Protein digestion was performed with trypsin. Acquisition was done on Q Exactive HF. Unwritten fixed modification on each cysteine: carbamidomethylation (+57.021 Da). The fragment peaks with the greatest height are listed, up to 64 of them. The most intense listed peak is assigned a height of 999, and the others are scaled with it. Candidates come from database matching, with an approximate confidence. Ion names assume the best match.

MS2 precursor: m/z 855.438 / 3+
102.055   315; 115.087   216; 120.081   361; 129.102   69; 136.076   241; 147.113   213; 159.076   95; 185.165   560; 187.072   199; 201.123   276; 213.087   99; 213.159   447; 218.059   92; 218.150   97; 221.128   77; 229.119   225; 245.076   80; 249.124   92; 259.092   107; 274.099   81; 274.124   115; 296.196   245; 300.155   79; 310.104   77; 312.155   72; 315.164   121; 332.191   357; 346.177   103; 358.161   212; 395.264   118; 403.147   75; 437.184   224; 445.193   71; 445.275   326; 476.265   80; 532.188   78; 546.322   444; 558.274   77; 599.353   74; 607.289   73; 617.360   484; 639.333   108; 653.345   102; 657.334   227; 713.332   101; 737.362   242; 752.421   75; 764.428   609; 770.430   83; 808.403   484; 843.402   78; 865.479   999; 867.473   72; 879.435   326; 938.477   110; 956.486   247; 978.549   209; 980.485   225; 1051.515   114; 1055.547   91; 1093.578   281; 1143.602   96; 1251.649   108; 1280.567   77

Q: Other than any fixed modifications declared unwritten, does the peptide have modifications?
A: No.

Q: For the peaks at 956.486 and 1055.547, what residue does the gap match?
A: Delta = 99.061; match: valine (V) (residue mass 99.068).

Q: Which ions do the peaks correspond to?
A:
- y8, 865.479
- y7, 764.428
- a2, 185.165
- y6, 617.360
- b2, 213.159
- y5, 546.322
- imm F, 120.081
- y3, 332.191
- y4, 445.275
- imm E, 102.055
- y10, 1093.578
- y2-NH3, 201.123
- b9, 956.486
- b3-H2O, 296.196
- b6, 657.334
- internal-EV, 229.119
- y1, 147.113
- internal-DEI, 358.161
- y9, 978.549
- internal-GE, 187.072
- y3-NH3, 315.164
- b4-H2O, 395.264
- b9-H2O, 938.477
- b6-H2O, 639.333
- y12, 1251.649
- internal-EE, 259.092
- y2, 218.150
- internal-SA, 159.076
- internal-TF, 249.124
- b10, 1055.547
- b7, 770.430
- internal-DE, 245.076
- internal-EIG, 300.155
- internal-TF-CO, 221.128
- b7-H2O, 752.421
- internal-ESAD, 403.147
- y6-H2O, 599.353
- internal-TVDE, 445.193
- y1-H2O, 129.102

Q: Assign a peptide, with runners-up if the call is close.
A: LVTVDEIGEVEESADITFATLNAK, probability 99%
Probable co-eluting peptide: LCYVALDFEQEM(ox)ATAASSSSLEK, charge 3, m/z 856.06; its peaks: b3 437.184, b5 607.289, y7 737.362, y8 808.403, y9 879.435, y10 980.485